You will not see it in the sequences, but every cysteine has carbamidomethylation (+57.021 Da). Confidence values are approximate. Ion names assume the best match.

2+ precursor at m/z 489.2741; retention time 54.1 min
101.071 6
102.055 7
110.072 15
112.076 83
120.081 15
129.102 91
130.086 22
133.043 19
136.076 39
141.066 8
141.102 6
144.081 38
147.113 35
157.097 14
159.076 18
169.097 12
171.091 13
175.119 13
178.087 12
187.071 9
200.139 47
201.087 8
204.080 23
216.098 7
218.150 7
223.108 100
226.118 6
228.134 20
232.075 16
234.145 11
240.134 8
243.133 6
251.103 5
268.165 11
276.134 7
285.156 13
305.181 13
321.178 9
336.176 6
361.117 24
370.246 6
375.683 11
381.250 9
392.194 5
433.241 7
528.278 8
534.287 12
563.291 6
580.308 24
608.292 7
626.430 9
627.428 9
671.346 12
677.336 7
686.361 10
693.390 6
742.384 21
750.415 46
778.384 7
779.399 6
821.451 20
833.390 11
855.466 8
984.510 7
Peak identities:
m/z 147.11: y(1)+
m/z 218.15: y(2)+
m/z 305.18: y(3)+
m/z 433.24: y(4)+
m/z 580.31: y(5)+
m/z 693.39: y(6)+
m/z 750.42: y(7)+
m/z 821.45: y(8)+
m/z 157.10: b(1)+
m/z 228.13: b(2)+
m/z 285.16: b(3)+
m/z 130.09: y(1)-NH3+
m/z 528.28: b(5)-NH3+
m/z 742.38: b(7)-H2O+
m/z 129.10: a(1)+
m/z 200.14: a(2)+
m/z 101.07: imm(Q)
m/z 120.08: imm(F)
Suggested sequence: [Formyl]-KAGIFQSAK - favoured, 75%; K[Formyl]AGIFQSAK - outside chance, 15%
Taxon: Mus musculus
Precursor neutral mass: 976.534 Da

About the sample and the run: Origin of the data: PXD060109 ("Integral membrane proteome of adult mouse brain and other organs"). The biological source of the sample is Mus musculus. The sample: genotype: wild type; material: heart; extract: integral membrane fraction (carbonate-extracted); time: adult. The proteins underwent trypsin digestion.